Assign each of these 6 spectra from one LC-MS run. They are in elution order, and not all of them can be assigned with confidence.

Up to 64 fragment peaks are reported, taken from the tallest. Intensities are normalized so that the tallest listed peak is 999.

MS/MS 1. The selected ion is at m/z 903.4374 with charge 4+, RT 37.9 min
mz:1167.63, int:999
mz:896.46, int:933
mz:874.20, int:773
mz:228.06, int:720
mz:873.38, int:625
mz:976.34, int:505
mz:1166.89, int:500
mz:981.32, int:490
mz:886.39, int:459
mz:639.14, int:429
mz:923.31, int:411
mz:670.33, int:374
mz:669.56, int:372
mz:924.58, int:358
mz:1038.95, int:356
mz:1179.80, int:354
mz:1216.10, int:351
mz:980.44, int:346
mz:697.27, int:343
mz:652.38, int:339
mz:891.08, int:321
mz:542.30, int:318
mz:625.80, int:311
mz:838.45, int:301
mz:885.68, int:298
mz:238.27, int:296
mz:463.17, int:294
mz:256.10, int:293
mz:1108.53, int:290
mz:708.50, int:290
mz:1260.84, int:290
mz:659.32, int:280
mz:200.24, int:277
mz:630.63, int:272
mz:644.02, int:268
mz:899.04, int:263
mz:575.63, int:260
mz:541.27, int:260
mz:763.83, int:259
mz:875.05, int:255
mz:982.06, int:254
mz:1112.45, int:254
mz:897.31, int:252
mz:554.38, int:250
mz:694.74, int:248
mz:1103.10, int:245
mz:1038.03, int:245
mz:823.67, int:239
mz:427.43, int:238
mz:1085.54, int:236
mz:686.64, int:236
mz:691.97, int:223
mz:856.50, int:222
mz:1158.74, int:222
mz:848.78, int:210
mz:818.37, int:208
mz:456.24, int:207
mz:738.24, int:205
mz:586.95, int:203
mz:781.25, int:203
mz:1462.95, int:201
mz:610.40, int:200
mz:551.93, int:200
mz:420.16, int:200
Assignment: NLAGGQQPASPGTVGAMNNVGAGQGVGN[+0.9840]KPGSDQTSSAK
P(correct): 0.25
Lower-ranked matches: NLAGGQQPASPGTVGAMNN[+0.9840]VGAGQGVGNKPGSDQTSSAK 0.25; NLAGGQQPASPGTVGAMNNVGAGQ[+0.9840]GVGNKPGSDQTSSAK 0.05; NLAGGQQPASPGTVGAMNNVGAGQGVGNKPGSDQTSSAK as its M+1 isotope 0.05
Assigned peaks (top candidate):
823.67	y8
874.20	y19²⁺
980.44	y21²⁺
1103.10	y23²⁺
228.06	b2
541.27	b6
669.56	b7
924.58	b10
1179.80	b13
1462.95	y32-H2O²⁺
200.24	a2 or y2-H2O
1260.84	b14-H2O or y13-NH3
899.04	precursor-H2O⁴⁺

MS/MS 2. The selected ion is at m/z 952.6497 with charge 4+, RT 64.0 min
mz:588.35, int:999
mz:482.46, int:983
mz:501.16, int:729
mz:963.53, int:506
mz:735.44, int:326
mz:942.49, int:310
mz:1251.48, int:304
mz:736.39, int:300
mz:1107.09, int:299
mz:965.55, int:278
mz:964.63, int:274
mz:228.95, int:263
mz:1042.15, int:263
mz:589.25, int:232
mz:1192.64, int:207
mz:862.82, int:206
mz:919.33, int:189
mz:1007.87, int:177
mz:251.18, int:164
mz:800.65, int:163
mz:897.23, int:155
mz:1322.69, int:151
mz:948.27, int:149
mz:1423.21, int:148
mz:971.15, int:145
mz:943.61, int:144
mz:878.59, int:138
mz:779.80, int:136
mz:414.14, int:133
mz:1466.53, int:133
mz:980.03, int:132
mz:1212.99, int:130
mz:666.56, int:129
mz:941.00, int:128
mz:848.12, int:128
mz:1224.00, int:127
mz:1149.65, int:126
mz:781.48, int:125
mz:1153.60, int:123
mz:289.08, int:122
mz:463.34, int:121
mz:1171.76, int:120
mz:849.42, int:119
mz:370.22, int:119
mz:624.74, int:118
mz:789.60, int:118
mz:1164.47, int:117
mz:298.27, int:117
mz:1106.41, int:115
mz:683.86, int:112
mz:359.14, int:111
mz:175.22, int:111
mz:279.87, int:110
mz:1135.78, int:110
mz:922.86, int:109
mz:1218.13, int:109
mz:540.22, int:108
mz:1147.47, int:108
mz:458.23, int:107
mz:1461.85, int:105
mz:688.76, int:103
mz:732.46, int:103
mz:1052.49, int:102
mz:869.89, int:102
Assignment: WKVGDEVIVHC[+57.0215]NQDDGDDEEC[+57.0215]NGGDPMFSPTQR as its M+1 isotope
P(correct): 0.80
Assigned peaks:
175.22	y1
501.16	y4
251.18	y4²⁺
588.35	y5
735.44	y6
963.53	y8
482.46	y8²⁺
1192.64	y11
1466.53	y13
1322.69	y23²⁺
1042.15	b18²⁺
1106.41	b19²⁺
1251.48	b21²⁺
849.42	y7-NH3
298.27	b2-NH3
948.27	precursor-H2O⁴⁺
589.25	y5+i
964.63	y8+i

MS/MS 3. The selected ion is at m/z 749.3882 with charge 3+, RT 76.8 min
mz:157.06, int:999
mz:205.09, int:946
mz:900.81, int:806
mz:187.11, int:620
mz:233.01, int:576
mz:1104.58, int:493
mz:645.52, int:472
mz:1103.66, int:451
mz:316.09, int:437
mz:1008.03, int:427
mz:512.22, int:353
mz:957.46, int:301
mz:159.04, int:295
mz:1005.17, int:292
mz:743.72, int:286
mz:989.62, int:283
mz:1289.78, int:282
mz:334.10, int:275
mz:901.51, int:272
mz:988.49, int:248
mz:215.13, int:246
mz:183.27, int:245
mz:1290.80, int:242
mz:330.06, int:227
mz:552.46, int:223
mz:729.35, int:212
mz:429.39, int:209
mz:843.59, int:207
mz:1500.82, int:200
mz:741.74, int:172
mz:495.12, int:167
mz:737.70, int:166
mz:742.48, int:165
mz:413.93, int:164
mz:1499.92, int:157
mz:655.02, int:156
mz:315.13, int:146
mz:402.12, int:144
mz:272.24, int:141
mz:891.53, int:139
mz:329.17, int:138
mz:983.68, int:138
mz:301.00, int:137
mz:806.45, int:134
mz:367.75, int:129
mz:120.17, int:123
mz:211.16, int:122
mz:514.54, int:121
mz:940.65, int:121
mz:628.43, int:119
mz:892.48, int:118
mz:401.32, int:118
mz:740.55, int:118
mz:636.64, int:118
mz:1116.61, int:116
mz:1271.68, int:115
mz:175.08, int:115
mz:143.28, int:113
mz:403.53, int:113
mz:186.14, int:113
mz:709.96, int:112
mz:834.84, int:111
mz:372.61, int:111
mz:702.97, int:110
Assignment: TMTIDGQPIWN[+0.9840]GTSDLIVRK
P(correct): 0.85
Share of listed intensity explained: 45%
Assigned peaks:
402.12	y3
628.43	y5
988.49	y9
1103.66	y10
552.46	y10²⁺
1289.78	y11
645.52	y11²⁺
1499.92	y13
900.81	y16²⁺
1008.03	y18²⁺
233.01	b2
334.10	b3
891.53	y16-H2O²⁺
215.13	b2-H2O
316.09	b3-H2O
729.35	b7-H2O
205.09	a2
957.46	b9 or y17²⁺
159.04	W immonium
1290.80	y11+i

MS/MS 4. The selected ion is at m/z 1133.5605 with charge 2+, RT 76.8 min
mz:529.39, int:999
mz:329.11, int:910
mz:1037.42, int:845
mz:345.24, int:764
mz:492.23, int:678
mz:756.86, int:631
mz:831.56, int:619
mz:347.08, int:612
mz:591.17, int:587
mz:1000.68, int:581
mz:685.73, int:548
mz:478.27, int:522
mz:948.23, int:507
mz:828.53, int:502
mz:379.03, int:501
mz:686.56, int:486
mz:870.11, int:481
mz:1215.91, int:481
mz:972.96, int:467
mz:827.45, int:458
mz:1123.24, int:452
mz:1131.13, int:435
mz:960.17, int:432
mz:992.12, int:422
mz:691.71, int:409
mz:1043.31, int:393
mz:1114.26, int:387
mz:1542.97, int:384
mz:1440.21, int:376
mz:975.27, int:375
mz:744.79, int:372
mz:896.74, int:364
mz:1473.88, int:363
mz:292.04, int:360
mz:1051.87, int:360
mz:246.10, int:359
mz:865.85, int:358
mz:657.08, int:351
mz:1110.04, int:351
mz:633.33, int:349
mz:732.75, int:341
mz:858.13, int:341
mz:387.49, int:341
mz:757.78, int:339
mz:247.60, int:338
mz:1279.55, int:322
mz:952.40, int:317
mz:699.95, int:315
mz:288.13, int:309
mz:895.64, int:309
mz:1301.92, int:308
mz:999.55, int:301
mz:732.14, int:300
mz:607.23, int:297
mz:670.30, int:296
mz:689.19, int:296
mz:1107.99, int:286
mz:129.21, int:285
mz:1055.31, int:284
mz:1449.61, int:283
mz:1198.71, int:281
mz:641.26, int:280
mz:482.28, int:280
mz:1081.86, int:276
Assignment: VSC[+57.0215]MLDSN[+0.9840]GSNTTAAAGVALVVK
P(correct): 0.70
Lower-ranked matches: VSC[+57.0215]MLDSNGSN[+0.9840]TTAAAGVALVVK 0.15
The peaks do not settle the modification site.
Assigned peaks (top candidate):
246.10	y2
345.24	y3
529.39	y5
827.45	y9
999.55	y11
1301.92	y14
1473.88	y16
347.08	b3
478.27	b4
591.17	b5
129.21	y1-H2O
329.11	b3-H2O
689.19	b6-NH3

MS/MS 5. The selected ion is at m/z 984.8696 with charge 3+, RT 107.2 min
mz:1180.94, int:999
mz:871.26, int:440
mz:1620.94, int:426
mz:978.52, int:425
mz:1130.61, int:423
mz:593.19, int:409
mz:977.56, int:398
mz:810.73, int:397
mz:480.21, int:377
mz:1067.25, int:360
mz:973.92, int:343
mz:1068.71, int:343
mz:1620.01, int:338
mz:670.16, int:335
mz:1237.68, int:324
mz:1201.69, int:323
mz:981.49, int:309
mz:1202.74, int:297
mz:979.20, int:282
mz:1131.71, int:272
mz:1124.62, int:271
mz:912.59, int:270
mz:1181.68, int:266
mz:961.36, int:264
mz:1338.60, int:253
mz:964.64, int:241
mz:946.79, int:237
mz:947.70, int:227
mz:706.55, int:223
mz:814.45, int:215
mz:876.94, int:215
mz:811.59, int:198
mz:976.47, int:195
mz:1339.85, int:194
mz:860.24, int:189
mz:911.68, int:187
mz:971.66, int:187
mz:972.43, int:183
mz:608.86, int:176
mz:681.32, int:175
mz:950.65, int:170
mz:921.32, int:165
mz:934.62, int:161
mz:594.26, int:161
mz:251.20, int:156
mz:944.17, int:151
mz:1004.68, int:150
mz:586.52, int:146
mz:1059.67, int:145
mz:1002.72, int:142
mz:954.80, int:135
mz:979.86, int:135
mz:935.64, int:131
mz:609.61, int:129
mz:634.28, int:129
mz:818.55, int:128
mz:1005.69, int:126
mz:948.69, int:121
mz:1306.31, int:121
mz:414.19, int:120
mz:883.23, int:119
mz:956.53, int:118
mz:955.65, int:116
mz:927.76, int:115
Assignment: NN[+0.9840]IHIIDLAQTVPALHAALQAVSDTVAR
P(correct): 0.60
Lower-ranked matches: N[+0.9840]NIHIIDLAQTVPALHAALQAVSDTVAR 0.30
The peaks do not settle the modification site.
Assigned peaks (top candidate):
818.55	y8
1059.67	y10
1130.61	y11
1201.69	y12
1338.60	y13
1620.01	y16
810.73	y16²⁺
860.24	y17²⁺
1180.94	y23²⁺
1237.68	y24²⁺
871.26	y25³⁺
480.21	b4
593.19	b5
934.62	b8
876.94	b16²⁺
670.16	y13²⁺ or b19³⁺
706.55	b6 or b20-H2O³⁺
979.20	precursor-H2O³⁺
594.26	b5+i
1131.71	y11+i
1202.74	y12+i
1620.94	y16+i

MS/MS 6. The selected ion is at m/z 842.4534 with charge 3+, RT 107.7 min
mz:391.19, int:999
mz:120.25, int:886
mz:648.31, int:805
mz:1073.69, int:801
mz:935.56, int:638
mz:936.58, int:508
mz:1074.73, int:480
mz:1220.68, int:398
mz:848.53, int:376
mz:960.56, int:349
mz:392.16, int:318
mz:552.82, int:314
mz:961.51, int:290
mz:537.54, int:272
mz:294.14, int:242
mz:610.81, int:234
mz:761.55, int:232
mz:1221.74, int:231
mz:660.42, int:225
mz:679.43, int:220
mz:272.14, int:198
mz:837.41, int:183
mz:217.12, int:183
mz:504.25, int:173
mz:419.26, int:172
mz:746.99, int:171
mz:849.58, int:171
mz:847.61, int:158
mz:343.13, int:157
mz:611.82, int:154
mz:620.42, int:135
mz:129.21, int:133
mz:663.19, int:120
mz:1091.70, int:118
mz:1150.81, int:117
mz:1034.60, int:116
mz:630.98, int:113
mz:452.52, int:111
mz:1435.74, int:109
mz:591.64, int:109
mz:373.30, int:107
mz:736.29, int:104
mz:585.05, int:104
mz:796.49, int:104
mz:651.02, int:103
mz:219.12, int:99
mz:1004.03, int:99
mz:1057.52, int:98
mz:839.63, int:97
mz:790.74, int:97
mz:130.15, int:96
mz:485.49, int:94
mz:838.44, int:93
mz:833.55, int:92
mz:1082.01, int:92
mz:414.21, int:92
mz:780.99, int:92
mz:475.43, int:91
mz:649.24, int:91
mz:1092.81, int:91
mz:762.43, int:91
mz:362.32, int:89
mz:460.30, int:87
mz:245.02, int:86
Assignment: [+43.0058]-AIDAAGHPALLFVDGVSSIGSLPFK
P(correct): 0.65
Assigned peaks:
294.14	y2
391.19	y3
504.25	y4
648.31	y6
761.55	y7
848.53	y8
935.56	y9
1034.60	y10
1091.70	y11
343.13	b3
414.21	b4
679.43	b7
847.61	b9
960.56	b10
1073.69	b11
537.54	b11²⁺
1220.68	b12
610.81	b12²⁺
660.42	b13²⁺
839.63	b17²⁺
129.21	y1-H2O
373.30	y3-H2O
120.25	F immonium
392.16	y3+i
649.24	y6+i
762.43	y7+i
849.58	y8+i
1074.73	b11+i
1092.81	y11+i
1221.74	b12+i

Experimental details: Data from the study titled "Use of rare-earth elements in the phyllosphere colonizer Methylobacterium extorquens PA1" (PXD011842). The sample comes from Methylorubrum extorquens PA1. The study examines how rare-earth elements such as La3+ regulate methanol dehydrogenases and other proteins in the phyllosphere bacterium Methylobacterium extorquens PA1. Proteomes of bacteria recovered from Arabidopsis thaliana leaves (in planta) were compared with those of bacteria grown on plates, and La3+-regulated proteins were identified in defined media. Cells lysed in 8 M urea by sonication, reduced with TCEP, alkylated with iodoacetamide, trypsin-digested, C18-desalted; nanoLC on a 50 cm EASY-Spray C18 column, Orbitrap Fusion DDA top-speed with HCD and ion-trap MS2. Sample details: strain: PA1; material: bacterial cells. Digestion of the proteins employed trypsin. Instrument: Orbitrap Fusion; fragmentation: HCD. Fragment tolerance: 0.5 m/z.